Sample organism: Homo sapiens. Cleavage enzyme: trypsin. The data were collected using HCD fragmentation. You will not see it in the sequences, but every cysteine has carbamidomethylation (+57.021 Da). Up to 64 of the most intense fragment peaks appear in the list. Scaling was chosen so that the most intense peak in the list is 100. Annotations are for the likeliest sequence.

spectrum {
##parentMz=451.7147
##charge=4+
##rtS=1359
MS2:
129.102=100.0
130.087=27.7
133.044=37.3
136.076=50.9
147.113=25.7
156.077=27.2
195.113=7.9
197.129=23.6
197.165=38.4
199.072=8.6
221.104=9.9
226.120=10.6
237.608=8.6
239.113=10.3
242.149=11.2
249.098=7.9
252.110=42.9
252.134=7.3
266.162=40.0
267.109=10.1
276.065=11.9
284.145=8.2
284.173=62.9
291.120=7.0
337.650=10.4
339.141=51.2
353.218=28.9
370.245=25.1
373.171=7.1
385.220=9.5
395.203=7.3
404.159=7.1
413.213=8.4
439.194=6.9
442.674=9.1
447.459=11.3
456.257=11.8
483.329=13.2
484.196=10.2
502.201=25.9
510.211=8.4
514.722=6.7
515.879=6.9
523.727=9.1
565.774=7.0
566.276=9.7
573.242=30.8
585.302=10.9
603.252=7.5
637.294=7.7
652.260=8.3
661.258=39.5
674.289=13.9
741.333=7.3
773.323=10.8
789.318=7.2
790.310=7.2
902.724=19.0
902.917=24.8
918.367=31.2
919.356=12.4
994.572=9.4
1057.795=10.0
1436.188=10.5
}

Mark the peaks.
y1 +K = 147.113; y2 +H = 284.173; y3 +E = 413.213; y4 +C = 573.242; y5 +T = 674.289; y5++ = 337.650; y6 +D = 789.318; y7 +E = 918.367; y8++ +K = 523.727; y10++ +CD = 661.258; b3 +KIQ = 370.245; b4 +I = 483.329; b9++ = 565.774; y1-H2O = 129.102; y1-NH3 = 130.087; y2-H2O = 266.162; y3-H2O = 395.203; y8-H2O++ = 514.722; y10-H2O++ = 652.260; y12-NH3++ = 773.323; b3-NH3 = 353.218; p-NH3++++ = 447.459; internal DKE = 373.171; internal CDK = 404.159; Imm-C(cam) = 133.044; b9++ M+1 = 566.276

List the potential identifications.
KIQICDKEDTCEHK
Confidence: very strong, 99%
Close rivals: nothing close

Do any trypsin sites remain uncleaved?
The sequence shows 2: after K1 and K7.

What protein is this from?
Son of sevenless homolog 2 (SOS2, Q07890), residues 496 to 509.

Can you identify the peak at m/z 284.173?
At m/z 284.173: y2, corresponding to the last 2 residues (HK), charge 1+.